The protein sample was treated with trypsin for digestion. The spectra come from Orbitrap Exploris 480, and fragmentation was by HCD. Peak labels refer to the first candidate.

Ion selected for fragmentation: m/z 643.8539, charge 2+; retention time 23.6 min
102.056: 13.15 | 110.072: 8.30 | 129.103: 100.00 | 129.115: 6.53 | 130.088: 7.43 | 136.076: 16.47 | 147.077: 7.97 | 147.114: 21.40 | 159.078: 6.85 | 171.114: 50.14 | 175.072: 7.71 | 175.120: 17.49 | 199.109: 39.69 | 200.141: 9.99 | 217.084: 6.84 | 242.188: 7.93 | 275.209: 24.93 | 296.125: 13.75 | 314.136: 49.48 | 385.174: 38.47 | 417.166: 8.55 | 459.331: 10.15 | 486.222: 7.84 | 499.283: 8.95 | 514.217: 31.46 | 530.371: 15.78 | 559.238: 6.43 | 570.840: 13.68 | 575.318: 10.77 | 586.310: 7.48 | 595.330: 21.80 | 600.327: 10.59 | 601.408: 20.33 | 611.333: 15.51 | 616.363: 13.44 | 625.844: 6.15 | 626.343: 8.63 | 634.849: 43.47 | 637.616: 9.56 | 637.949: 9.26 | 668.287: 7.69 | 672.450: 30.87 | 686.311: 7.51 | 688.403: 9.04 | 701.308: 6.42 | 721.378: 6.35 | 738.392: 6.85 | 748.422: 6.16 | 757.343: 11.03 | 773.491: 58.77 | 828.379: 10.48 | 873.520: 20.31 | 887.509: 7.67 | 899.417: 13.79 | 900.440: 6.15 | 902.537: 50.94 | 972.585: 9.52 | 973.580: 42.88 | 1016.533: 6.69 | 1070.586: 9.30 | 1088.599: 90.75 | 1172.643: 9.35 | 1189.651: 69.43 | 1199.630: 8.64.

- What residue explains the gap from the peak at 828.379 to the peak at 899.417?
  Delta = 71.038; match: alanine (A) (residue mass 71.037).

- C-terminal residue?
  K, lysine.

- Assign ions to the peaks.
  y1 +K: 147.114
y2 +K: 275.209
y4 +AL: 459.331
y5 +A: 530.371
y6 +A: 601.408
y7 +A: 672.450
y8 +T: 773.491
y9 +E: 902.537
y10 +A: 973.580
y11 +D: 1088.599
y12 +T: 1189.651
y12^2: 595.330
b2 +PT: 199.109
b3 +D: 314.136
b4 +A: 385.174
b5 +E: 514.217
b7 +TA: 686.311
b8 +A: 757.343
b9 +A: 828.379
b10 +A: 899.417
y1-H2O: 129.103
y1-NH3: 130.088
y11-H2O: 1070.586
b3-H2O: 296.125
b7-H2O: 668.287
a2: 171.114
a5: 486.222
parent-H2O^2: 634.849
internal-TD: 217.084
internal-LK: 242.188
internal-TDAE: 417.166
immonium E: 102.056

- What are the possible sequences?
  PTDAETAAAALKK
Assignment confidence: 99%

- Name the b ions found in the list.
  b2, b3, b4, b5, b7, b8, b9 and b10.

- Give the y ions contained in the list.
  y1, y2, y4, y5, y6, y7, y8, y9, y10, y11 and y12.